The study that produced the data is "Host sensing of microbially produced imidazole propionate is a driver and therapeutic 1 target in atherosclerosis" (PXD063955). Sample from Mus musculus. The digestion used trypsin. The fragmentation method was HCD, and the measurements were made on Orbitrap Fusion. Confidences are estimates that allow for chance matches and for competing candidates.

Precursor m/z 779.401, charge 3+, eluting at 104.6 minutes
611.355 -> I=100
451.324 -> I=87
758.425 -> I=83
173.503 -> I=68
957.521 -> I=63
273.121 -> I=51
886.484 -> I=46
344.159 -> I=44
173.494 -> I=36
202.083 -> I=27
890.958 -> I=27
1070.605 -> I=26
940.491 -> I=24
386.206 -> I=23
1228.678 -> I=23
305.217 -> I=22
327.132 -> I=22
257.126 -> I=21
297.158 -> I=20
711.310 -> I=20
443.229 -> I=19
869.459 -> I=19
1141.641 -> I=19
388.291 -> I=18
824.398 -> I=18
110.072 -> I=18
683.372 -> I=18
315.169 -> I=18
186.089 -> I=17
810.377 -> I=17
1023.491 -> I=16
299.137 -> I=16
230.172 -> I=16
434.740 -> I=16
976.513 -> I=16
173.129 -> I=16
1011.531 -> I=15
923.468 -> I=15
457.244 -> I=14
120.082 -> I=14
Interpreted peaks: 451.324 (y1 +K[TMTpro]) | 611.355 (y2 +C[Carbamidomethyl]) | 758.425 (y3 +F) | 886.484 (y4 +Q) | 957.521 (y5 +A) | 1070.605 (y6 +L) | 1141.641 (y7 +A) | 1228.678 (y8 +S) | 683.372 (y9²⁺ +H) | 890.958 (y13²⁺) | 940.491 (y14²⁺ +V) | 1011.531 (y16²⁺ +AA) | 315.169 (b3 +ISN) | 386.206 (b4 +A) | 457.244 (b5 +A) | 869.459 (y4-NH3) | 297.158 (b3-H2O) | 173.129 (a2) | 186.089 (internal NA) | 202.083 (internal SN) | 257.126 (internal NAA) | 273.121 (internal SNA) | 344.159 (internal SNAA) | 110.072 (imm. H) | 120.082 (imm. F) | 305.217 (whole tag)
Possible peptides:
1. ISNAAVSVNDHSALAQFC[Carbamidomethyl]K[TMTpro] (99%)
Molecular formula: C94[13C]7H163N27[15N]2O32S
Calculated mass: 2335.1915 Da
Bond coverage: 13 of 18
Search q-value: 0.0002
From protein: Trifunctional purine biosynthetic protein adenosine-3 (Gart, Q64737)
Position in protein: 45-63
Taxon: Mus musculus
Measured neutral mass: 2335.181 Da